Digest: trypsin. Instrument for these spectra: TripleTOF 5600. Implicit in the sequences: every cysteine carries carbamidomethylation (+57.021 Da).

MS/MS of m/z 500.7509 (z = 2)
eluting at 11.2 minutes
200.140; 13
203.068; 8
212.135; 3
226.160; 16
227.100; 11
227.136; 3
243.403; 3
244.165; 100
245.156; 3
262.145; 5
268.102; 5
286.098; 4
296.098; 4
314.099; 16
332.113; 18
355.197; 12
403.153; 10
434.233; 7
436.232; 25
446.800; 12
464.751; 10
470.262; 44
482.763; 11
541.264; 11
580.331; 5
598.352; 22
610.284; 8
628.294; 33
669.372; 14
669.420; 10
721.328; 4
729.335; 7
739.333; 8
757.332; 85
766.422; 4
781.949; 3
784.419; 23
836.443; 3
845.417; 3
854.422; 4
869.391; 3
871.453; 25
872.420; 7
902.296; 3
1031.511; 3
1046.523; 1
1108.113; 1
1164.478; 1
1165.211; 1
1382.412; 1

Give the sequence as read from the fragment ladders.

Precursor at m/z 500.7509 and 2+, hence neutral mass 999.487 Da.

Series: y; read from: C-terminus; start: water plus a proton (19.018):
y2 244.165: +225.147 = a gap that fits K + P (order open)
y4 470.262: +226.097 = a gap that fits E + P (order open)
y5 598.352: +128.090 = K
y? 784.419: +186.067 = a gap that fits W, or A + D, or E + G (order open)
y? 871.453: +87.034 = S
MH+ minus the last y ion: 129.04 = a gap consistent with E

b ladder, starting at 1.007 for a proton, read from the N-terminus:
b? 332.113: +331.106 = a gap of unknown composition
b? 403.153: +71.040 = A
b? 628.294: +225.141 = a gap that fits K + P (order open)
b? 757.332: +129.038 = E
From: last b ion; to: whole peptide (MH+ - H2O); difference: 225.15 = a gap that fits K + P (order open)

Across the two ladders, b 332.113 to the complement of y 784.419: 115.03 = D
Across the two ladders, b 628.294 to the complement of y 470.262: 97.05 = P

Reading, N- to C-terminus: [129.04]SDAKPE[225.147] (unresolved stretches are given as masses).

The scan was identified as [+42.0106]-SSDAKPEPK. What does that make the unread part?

The gap of 129.04 is [+42.0106]-S, calculated 129.043.
The gap of 225.147 is PK, calculated 225.148.
Calculated mass 999.487 Da; observed 999.487 Da.

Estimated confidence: very strong, 99%
Ion assignments: 200.140 (int. AK) | 203.068 (int. SD) | 227.136 (y2-NH3) | 244.165 (y2) | 314.099 (b3-H2O) | 332.113 (b3) | 355.197 (y3-H2O) | 403.153 (b4) | 436.232 (y8++) | 470.262 (y4) | 598.352 (y5) | 610.284 (b6-H2O) | 628.294 (b6) | 739.333 (b7-H2O) | 757.332 (b7) | 766.422 (y7-H2O) | 784.419 (y7) | 854.422 (y8-NH3) | 871.453 (y8)